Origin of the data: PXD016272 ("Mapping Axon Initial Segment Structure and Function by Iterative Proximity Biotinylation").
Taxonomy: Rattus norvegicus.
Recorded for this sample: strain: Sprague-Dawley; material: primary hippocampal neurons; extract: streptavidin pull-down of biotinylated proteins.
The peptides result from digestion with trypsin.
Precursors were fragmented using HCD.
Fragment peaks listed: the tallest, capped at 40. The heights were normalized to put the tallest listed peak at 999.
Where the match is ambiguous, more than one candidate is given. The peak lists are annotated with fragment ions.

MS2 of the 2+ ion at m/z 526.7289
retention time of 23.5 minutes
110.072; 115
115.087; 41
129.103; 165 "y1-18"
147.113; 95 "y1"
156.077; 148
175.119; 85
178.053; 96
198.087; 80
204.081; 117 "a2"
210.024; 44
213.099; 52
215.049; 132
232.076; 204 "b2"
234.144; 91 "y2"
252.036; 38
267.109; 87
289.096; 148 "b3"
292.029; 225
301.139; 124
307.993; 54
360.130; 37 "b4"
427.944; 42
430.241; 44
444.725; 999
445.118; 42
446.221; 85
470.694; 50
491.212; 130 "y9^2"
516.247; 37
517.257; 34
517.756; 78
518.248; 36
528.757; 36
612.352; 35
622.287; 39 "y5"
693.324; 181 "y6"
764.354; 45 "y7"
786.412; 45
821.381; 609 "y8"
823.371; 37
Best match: AC[Carbamidomethyl]GAAC[Carbamidomethyl]EVSK
Reliability: 99%
Molecular formula: C40H69N13O16S2
Intensity explained: 39%